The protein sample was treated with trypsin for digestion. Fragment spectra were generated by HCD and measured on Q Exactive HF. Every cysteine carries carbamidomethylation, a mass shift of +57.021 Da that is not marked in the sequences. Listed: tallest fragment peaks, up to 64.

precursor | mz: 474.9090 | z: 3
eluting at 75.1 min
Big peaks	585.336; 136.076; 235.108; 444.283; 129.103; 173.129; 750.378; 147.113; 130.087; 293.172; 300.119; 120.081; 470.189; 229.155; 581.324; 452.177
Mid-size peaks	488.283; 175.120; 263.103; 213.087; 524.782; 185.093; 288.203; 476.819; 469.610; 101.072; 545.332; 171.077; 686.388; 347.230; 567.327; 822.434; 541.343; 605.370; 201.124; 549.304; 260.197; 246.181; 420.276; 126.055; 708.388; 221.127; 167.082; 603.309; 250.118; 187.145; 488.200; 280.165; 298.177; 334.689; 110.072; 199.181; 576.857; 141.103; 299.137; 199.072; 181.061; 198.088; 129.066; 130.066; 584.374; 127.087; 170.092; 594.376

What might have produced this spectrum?
* PDSSTINYTPSLK (0.99)

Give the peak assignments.
129.103 is y1-H2O+, 130.087 is y1-NH3+, 136.076 is imm. Y, 147.113 is y1+, 185.093 is a2+, 213.087 is b2+, 260.197 is y2+, 280.165 is internal-PSL-H2O, 298.177 is internal-PSL, 300.119 is b3+, 347.230 is y3+, 444.283 is y4+, 470.189 is b5-H2O+, 488.200 is b5+, 545.332 is y5+, 708.388 is y6+, 822.434 is y7+

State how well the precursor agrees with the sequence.
Compared with the calculated m/z (474.9086), the error amounts to +0.9 ppm.